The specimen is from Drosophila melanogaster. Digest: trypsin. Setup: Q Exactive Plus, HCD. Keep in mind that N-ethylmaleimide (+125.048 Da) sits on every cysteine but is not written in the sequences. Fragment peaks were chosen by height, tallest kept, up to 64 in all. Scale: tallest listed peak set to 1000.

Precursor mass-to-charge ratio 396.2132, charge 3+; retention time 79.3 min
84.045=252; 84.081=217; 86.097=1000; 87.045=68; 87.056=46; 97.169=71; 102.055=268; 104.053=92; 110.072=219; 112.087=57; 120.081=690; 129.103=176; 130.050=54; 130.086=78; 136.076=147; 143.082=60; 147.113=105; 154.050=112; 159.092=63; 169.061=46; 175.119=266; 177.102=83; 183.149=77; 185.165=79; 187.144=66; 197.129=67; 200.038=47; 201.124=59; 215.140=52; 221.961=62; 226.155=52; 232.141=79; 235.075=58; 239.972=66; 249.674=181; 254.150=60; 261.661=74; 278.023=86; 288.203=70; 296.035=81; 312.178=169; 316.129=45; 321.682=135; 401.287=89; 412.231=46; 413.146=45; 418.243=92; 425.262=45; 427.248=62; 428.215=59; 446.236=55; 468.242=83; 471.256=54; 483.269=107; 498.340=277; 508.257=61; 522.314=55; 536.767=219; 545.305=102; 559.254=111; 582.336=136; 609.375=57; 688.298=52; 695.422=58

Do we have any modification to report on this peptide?
None.

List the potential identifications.
EGFGTLVAHQK, 99%

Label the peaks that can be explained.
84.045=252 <imm E-18>; 84.081=217 <imm K-17>; 86.097=1000 <imm L/I>; 87.045=68 <none>; 87.056=46 <none>; 97.169=71 <none>; 102.055=268 <a(1)>; 104.053=92 <none>; 110.072=219 <imm H>; 112.087=57 <none>; 120.081=690 <imm F>; 129.103=176 <y(1)-18>; 130.050=54 <none>; 130.086=78 <y(1)-17>; 136.076=147 <none>; 143.082=60 <none>; 147.113=105 <y(1)>; 154.050=112 <none>; 159.092=63 <none>; 169.061=46 <b(2)-18>; 175.119=266 <none>; 177.102=83 <none>; 183.149=77 <none>; 185.165=79 <none>; 187.144=66 <none>; 197.129=67 <none>; 200.038=47 <none>; 201.124=59 <none>; 215.140=52 <none>; 221.961=62 <none>; 226.155=52 <none>; 232.141=79 <none>; 235.075=58 <none>; 239.972=66 <none>; 249.674=181 <none>; 254.150=60 <none>; 261.661=74 <none>; 278.023=86 <none>; 288.203=70 <none>; 296.035=81 <none>; 312.178=169 <none>; 316.129=45 <b(3)-18>; 321.682=135 <none>; 401.287=89 <none>; 412.231=46 <y(3)>; 413.146=45 <none>; 418.243=92 <y(8)-18(2+)>; 425.262=45 <none>; 427.248=62 <y(8)(2+)>; 428.215=59 <none>; 446.236=55 <none>; 468.242=83 <none>; 471.256=54 <none>; 483.269=107 <y(4)>; 498.340=277 <none>; 508.257=61 <none>; 522.314=55 <none>; 536.767=219 <none>; 545.305=102 <none>; 559.254=111 <none>; 582.336=136 <y(5)>; 609.375=57 <none>; 688.298=52 <none>; 695.422=58 <y(6)>

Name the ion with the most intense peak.
That peak, m/z 86.097, is imm L/I: the immonium ion of leucine or isoleucine.

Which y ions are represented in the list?
y1, y3, y4, y5, y6 and y8.